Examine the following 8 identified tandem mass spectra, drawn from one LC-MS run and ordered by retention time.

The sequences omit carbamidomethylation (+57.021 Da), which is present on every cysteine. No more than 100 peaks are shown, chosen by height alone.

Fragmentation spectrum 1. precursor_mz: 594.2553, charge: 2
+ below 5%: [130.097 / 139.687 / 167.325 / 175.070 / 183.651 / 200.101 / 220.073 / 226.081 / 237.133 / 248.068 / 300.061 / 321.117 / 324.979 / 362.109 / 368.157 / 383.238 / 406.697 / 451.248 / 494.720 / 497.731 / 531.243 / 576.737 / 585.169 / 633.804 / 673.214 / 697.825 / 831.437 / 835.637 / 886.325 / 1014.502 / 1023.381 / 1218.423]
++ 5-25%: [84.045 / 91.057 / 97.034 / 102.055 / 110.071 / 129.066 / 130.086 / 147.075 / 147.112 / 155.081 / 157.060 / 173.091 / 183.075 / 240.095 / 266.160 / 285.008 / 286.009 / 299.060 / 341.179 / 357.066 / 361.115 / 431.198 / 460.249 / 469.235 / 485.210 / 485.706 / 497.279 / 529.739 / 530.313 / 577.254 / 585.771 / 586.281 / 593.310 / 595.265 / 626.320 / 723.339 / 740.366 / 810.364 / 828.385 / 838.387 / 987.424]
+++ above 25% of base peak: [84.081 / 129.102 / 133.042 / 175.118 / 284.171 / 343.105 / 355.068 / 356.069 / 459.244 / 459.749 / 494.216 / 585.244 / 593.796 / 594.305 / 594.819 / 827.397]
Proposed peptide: EACSNENVHK
Probability correct: 99%
Modified residues: only the fixed ones
Measured neutral mass: 1186.496 Da
Ion assignments: y1 = 147.112; y2 = 284.171; y3 = 383.238; y4 = 497.279; y5 = 626.320; y6 = 740.366; y7 = 827.397; y8 = 987.424; y8++ = 494.216; y9++ = 529.739; b3 = 361.115; y1-H2O = 129.102; y1-NH3 = 130.086; y2-H2O = 266.160; y6-NH3 = 723.339; y7-NH3 = 810.364; y8-H2O++ = 485.210; y8-NH3++ = 485.706; b2-H2O = 183.075; b3-H2O = 343.105; b6-H2O = 673.214; b8-H2O = 886.325; b9-H2O = 1023.381; a1 = 102.055; a2 = 173.091; p-H2O++ = 585.244; internal-CSN = 362.109; immonium E-H2O = 84.045; immonium K-NH3 = 84.081; immonium H = 110.071; immonium C(cam) = 133.042; y8++ isotope = 494.720

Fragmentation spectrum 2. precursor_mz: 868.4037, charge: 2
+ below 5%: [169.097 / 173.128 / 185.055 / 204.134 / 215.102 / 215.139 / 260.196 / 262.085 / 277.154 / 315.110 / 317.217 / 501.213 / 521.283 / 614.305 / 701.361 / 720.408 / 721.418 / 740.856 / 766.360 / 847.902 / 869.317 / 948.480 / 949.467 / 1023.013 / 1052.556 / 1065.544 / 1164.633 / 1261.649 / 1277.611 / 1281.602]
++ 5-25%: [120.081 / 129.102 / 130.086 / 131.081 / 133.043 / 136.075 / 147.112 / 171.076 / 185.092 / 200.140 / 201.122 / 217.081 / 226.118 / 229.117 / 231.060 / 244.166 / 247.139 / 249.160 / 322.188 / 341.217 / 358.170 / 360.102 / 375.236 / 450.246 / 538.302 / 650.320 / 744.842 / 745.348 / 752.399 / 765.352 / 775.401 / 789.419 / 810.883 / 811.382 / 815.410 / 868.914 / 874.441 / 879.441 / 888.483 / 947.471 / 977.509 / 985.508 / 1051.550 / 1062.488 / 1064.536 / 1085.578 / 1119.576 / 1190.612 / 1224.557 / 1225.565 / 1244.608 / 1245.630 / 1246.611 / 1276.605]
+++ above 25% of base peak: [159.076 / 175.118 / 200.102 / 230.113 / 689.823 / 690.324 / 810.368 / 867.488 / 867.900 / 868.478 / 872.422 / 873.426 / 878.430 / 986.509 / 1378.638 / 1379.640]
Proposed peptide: SAAQPGCSVLDEAFQR
Probability correct: 99%
Modified residues: only the fixed ones
Measured neutral mass: 1734.793 Da
Ion assignments: y1 = 175.118; y3 = 450.246; y4 = 521.283; y5 = 650.320; y6 = 765.352; y7 = 878.430; y8 = 977.509; y9 = 1064.536; y10 = 1224.557; y11 = 1281.602; y12 = 1378.638; y12++ = 689.823; b2 = 159.076; b3 = 230.113; b4 = 358.170; y13-H2O++ = 744.842; y13-NH3++ = 745.348; a2 = 131.081; internal-PGC = 315.110; internal-PGCSV = 501.213; immonium F = 120.081; immonium C(cam) = 133.043; y12++ isotope = 690.324; y6 isotope = 766.360; y7 isotope = 879.441; y9 isotope = 1065.544; y10 isotope = 1225.565; y12 isotope = 1379.640

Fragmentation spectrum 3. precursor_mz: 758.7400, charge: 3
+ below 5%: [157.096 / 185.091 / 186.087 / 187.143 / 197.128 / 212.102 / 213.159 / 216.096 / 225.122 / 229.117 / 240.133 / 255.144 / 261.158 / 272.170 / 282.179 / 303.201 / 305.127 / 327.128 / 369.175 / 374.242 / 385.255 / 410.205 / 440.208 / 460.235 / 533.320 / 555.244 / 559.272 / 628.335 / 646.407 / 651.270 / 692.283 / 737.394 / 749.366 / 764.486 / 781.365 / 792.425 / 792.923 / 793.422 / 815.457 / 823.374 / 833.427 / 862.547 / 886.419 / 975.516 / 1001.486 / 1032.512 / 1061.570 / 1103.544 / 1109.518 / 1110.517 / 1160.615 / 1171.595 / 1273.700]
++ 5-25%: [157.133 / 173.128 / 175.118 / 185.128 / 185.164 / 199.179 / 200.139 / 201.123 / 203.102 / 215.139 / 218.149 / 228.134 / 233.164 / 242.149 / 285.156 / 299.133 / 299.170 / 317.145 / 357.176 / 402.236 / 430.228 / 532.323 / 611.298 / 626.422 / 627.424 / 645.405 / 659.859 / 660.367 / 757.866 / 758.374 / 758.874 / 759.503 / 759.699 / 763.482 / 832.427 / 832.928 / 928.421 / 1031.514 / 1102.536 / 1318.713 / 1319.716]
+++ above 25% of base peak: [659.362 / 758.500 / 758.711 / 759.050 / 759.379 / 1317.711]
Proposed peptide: TTNIELQGVPNDEVHPLLGVK via the M+1 peak
Probability correct: 90%
Modified residues: none
Measured neutral mass: 2273.198 Da (M+1 peak)
Ion assignments: y3 = 303.201; y6 = 626.422; y7 = 763.482; y8 = 862.547; y12 = 1317.711; y12++ = 659.362; b2 = 203.102; b3 = 317.145; b4 = 430.228; b5 = 559.272; y15-H2O++ = 792.425; y15-NH3++ = 792.923; b2-H2O = 185.091; b3-H2O = 299.133; a4 = 402.236; internal-QGV = 285.156; internal-LQG = 299.170; internal-PND = 327.128; internal-NIE = 357.176; y6 isotope = 627.424; y12++ isotope = 659.859; y12++ 2nd isotope = 660.367; y7 isotope = 764.486; y15-NH3++ isotope = 793.422; y12 isotope = 1318.713; y12 2nd isotope = 1319.716

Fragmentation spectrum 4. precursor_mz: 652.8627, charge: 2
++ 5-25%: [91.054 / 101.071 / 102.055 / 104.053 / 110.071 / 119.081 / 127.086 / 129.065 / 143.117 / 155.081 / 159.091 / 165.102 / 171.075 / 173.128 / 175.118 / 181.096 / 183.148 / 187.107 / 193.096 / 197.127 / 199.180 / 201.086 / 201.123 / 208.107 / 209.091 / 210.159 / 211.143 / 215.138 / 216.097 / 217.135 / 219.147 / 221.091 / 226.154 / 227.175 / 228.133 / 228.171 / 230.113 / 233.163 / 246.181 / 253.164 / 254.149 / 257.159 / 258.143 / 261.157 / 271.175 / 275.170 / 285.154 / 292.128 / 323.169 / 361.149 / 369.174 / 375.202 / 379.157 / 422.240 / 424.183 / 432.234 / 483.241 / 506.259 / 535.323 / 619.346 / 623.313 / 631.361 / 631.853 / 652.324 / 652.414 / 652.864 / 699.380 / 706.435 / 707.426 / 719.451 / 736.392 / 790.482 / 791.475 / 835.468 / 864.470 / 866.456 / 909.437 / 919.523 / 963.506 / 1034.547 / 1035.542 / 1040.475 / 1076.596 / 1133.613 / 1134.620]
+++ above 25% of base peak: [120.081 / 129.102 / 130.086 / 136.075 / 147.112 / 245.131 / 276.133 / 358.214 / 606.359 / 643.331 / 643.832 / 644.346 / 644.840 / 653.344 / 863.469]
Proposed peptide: [Carbamyl]-KVDEAIALFQK
Probability correct: 99%
Modified residues: carbamylation on the N-terminus
Measured neutral mass: 1303.711 Da
Ion assignments: y1 = 147.112; y2 = 275.170; y3 = 422.240; y4 = 535.323; y5 = 606.359; y6 = 719.451; y7 = 790.482; y8 = 919.523; y9 = 1034.547; y10 = 1133.613; b2 = 271.175; y1-H2O = 129.102; y1-NH3 = 130.086; y2-H2O = 257.159; y2-NH3 = 258.143; b2-H2O = 253.164; b2-NH3 = 254.149; b3-NH3 = 369.174; b8-NH3 = 866.456; a3 = 358.214; p-NH3++ = 644.346; p++ = 652.864; immonium Q = 101.071; immonium E = 102.055; immonium F = 120.081; y9 isotope = 1035.542; y10 isotope = 1134.620

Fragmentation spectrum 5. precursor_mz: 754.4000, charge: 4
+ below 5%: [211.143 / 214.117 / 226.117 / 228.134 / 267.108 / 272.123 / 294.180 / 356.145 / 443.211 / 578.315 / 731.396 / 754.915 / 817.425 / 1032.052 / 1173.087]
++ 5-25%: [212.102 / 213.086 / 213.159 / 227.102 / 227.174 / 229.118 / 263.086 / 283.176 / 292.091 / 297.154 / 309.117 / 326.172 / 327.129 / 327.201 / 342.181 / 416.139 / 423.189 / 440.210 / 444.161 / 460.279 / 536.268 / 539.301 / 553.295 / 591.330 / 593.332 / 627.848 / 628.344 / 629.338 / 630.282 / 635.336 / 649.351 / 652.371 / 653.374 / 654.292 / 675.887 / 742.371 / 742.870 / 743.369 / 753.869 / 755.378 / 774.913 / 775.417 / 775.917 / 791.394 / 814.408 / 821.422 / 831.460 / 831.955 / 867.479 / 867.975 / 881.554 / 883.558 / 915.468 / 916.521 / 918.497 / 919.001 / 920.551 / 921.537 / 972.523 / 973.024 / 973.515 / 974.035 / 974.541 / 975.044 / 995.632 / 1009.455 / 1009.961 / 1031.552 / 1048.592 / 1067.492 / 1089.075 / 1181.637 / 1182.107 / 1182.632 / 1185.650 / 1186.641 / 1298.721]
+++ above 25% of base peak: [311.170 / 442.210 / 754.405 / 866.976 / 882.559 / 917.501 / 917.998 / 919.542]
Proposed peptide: NPDILVGENDLTALSYLHEPAVLHNLR via the M+1 peak
Probability correct: 85%
Also possible: NPDILVGEN[Deamidated]DLTALSYLHEPAVLHNLR 5%
Deamidation and a 13C precursor both add about 1 Da.
Modified residues: none
Measured neutral mass: 3013.571 Da (M+1 peak)
Ion assignments (first sequence): y4 = 539.301; y8 = 919.542; y8++ = 460.279; y9 = 1048.592; y10 = 1185.650; y10++ = 593.332; y11 = 1298.721; y12++ = 731.396; y13++ = 774.913; y14++ = 831.460; y15++ = 866.976; y15+++ = 578.315; y16++ = 917.501; y18++ = 1031.552; b2 = 212.102; b3 = 327.129; b4 = 440.210; b5 = 553.295; b6 = 652.371; b10 = 1067.492; b3-H2O = 309.117; b4-NH3 = 423.189; b5-NH3 = 536.268; b6-NH3 = 635.336; b22-NH3++ = 1173.087; internal-PDI = 326.172; internal-GEND = 416.139; b6 isotope = 653.374; y13++ isotope = 775.417; y13++ 2nd isotope = 775.917; y14++ isotope = 831.955; y15++ isotope = 867.479; y15++ 2nd isotope = 867.975; y16++ isotope = 917.998; y16++ 2nd isotope = 918.497; y16++ 3rd isotope = 919.001; y8 isotope = 920.551; y18++ isotope = 1032.052

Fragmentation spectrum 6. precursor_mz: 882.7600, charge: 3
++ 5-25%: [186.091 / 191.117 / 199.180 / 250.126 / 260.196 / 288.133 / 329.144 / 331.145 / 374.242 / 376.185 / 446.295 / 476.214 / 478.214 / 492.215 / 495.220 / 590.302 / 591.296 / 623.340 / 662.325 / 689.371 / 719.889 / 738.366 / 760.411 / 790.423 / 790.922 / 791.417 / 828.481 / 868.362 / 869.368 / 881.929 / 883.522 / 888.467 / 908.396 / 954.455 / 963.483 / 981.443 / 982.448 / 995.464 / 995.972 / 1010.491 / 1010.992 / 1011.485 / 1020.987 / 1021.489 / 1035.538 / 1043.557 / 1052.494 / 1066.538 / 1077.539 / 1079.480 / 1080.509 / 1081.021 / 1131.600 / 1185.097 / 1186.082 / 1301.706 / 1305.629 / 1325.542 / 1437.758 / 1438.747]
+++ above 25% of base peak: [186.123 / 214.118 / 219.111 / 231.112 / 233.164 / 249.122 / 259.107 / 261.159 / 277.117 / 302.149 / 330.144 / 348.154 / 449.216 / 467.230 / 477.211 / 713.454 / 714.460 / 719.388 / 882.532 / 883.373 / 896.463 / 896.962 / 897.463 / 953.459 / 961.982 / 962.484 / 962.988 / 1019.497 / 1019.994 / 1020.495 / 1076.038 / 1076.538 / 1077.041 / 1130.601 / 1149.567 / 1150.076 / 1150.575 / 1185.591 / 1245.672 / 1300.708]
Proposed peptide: EFAFIDMPDAAHGISSQDGPLSVLK via the M+1 peak
Probability correct: 90%
Modified residues: none
Measured neutral mass: 2645.258 Da (M+1 peak)
Ion assignments: y2 = 260.196; y4 = 446.295; y7 = 713.454; y8 = 828.481; y11 = 1130.601; y13 = 1300.708; y14 = 1437.758; y14++ = 719.388; y16++ = 790.423; y18++ = 896.463; y19++ = 961.982; y20++ = 1019.497; y21++ = 1076.038; y22++ = 1149.567; y23++ = 1185.097; b2 = 277.117; b3 = 348.154; b4 = 495.220; y20-H2O++ = 1010.491; y20-NH3++ = 1010.992; b2-H2O = 259.107; b3-H2O = 330.144; b4-H2O = 477.211; b5-H2O = 590.302; a2 = 249.122; a4 = 467.230; internal-FA-CO = 191.117; internal-FA = 219.111; internal-FI-CO = 233.164; internal-FI = 261.159; internal-FID = 376.185; internal-PDAAH = 492.215; a2 isotope = 250.126; b3-H2O isotope = 331.145; b4-H2O isotope = 478.214; y7 isotope = 714.460; y14++ isotope = 719.889; y16++ isotope = 790.922; y16++ 2nd isotope = 791.417; y18++ isotope = 896.962; y18++ 2nd isotope = 897.463; y19++ isotope = 962.484; y19++ 2nd isotope = 962.988; y19++ 3rd isotope = 963.483; y20++ isotope = 1019.994; y20++ 2nd isotope = 1020.495; y21++ isotope = 1076.538; y21++ 2nd isotope = 1077.041; y21++ 3rd isotope = 1077.539; y11 isotope = 1131.600; y22++ isotope = 1150.076; y22++ 2nd isotope = 1150.575; y23++ isotope = 1185.591; y13 isotope = 1301.706

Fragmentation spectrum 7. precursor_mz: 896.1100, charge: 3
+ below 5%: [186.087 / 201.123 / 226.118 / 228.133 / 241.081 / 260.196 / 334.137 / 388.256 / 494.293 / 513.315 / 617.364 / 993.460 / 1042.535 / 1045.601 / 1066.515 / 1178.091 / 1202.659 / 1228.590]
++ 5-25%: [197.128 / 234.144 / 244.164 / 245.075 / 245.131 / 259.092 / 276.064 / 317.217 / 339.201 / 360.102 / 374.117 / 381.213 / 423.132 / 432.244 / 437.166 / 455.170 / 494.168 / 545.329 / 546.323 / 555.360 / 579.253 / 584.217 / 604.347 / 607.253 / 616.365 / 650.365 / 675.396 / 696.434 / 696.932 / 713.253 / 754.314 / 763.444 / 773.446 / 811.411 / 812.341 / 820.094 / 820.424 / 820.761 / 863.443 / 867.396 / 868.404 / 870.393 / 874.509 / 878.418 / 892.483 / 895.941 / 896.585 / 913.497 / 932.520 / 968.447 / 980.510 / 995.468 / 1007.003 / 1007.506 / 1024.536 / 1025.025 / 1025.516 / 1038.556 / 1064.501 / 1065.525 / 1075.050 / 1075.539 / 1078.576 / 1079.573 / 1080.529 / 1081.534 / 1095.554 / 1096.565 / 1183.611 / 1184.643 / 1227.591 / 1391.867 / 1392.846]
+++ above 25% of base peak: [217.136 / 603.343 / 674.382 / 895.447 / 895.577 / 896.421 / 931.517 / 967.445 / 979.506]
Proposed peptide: CDFALFLGASSENAGTLGTVAGSAAGLK via the M+1 peak
Probability correct: 90%
Modified residues: only the fixed ones
Measured neutral mass: 2685.308 Da (M+1 peak)
Ion assignments: y2 = 260.196; y3 = 317.217; y4 = 388.256; y6 = 546.323; y7 = 603.343; y8 = 674.382; y9 = 773.446; y11 = 931.517; y14 = 1202.659; b2 = 276.064; b3 = 423.132; b4 = 494.168; b5 = 607.253; b6 = 754.314; b7 = 867.396; b9 = 995.468; y11-H2O = 913.497; y14-H2O = 1184.643; a5 = 579.253; internal-VAG = 228.133; internal-DFA = 334.137; y7 isotope = 604.347; b7 isotope = 868.404; y11 isotope = 932.520

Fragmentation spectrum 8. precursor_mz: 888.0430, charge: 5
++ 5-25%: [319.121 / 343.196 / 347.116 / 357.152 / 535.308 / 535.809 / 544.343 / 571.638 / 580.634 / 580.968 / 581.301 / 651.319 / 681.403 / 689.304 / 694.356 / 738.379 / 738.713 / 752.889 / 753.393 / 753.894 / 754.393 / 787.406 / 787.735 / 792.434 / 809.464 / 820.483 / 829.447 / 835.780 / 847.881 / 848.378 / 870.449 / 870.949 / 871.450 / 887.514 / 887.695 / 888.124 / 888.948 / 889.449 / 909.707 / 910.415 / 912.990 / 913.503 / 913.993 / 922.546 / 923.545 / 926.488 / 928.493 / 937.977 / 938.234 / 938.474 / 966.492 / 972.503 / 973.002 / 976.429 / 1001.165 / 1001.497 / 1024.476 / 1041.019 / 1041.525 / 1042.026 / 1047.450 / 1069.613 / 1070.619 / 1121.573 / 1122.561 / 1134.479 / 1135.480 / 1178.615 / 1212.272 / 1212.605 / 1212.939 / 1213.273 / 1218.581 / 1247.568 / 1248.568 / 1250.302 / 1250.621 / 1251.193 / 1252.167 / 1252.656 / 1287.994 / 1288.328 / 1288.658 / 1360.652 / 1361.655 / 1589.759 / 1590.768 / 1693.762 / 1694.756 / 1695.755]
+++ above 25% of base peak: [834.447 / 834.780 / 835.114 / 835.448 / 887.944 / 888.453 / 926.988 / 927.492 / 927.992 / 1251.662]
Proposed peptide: WCTQILSALSYLHSCDPPIIHGNLTCDTIFIQHNGLIK
Probability correct: 99%
Modified residues: only the fixed ones
Measured neutral mass: 4435.179 Da
Ion assignments: y5 = 544.343; y6 = 681.403; y7 = 809.464; y8 = 922.546; y9 = 1069.613; y9++ = 535.308; y17++ = 972.503; y18++ = 1041.019; y18+++ = 694.356; y22+++ = 834.447; y32+++ = 1212.272; b2 = 347.116; b5 = 689.304; y7-NH3 = 792.434; a2 = 319.121; internal-TQI = 343.196; y9++ isotope = 535.809; y22+++ isotope = 834.780; y22+++ 2nd isotope = 835.114; y22+++ 3rd isotope = 835.448; y8 isotope = 923.545; y17++ isotope = 973.002; y18++ isotope = 1041.525; y18++ 2nd isotope = 1042.026; y9 isotope = 1070.619; y32+++ isotope = 1212.605; y32+++ 2nd isotope = 1212.939; y32+++ 3rd isotope = 1213.273

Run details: Taxonomy: Homo sapiens. Experimental condition: material: glioblastoma cell line cells. Fragmented using HCD.